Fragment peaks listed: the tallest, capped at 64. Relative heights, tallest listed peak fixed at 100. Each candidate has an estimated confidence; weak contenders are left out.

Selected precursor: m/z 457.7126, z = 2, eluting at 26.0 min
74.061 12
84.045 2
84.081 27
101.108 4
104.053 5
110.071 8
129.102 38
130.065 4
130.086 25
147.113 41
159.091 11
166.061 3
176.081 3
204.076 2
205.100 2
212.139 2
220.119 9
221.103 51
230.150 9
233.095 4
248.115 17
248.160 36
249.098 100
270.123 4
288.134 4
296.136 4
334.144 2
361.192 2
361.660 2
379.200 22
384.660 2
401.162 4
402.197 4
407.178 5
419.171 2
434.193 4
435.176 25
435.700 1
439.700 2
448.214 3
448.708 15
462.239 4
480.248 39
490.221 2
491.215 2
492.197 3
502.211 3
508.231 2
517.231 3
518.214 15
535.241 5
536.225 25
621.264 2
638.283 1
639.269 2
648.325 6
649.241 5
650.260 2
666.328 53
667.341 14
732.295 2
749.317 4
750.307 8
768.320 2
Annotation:
ion	m/z
Imm-T	74.061
a1	84.045
Imm-K-NH3	84.081
Imm-K	101.108
Imm-M	104.053
Imm-H	110.071
y1-H2O	129.102
y1-NH3	130.086
y1	147.113
Imm-W	159.091
internal-TM-CO	205.100
a2	221.103
y2-H2O	230.150
internal-TM	233.095
y2	248.160
b2	249.098
internal-WT-H2O	270.123
internal-WT	288.134
internal-TMT	334.144
y3-H2O	361.192
y3	379.200
b6++	384.660
y6++	402.197
a3	407.178
b3	435.176
precursor-H2O++	448.708
y4-H2O	462.239
y4	480.248
a4	508.231
b4-H2O	518.214
b4	536.225
y5	666.328
b6-H2O	750.307
Proposed sequence: (-17.03)-QHWTMTK [0.99]
Elemental formula: C41H59N11O11S
Matched intensity: 84%
Backbone bonds with an ion: 6 of 6
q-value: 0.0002
Source protein: Transcription intermediary factor 1-beta (TRIM28, Q13263)
Taxon: Homo sapiens
Observed mass: 913.411 Da
Order taken from the database: none

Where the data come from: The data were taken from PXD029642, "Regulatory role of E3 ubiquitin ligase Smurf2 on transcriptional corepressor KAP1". Derived from Homo sapiens. Conditions of this sample: strain: HEK293T; material: cells; genotype: FLAG-KAP1 overexpression. The sample was digested using trypsin. Run on Q Exactive, fragmented with HCD.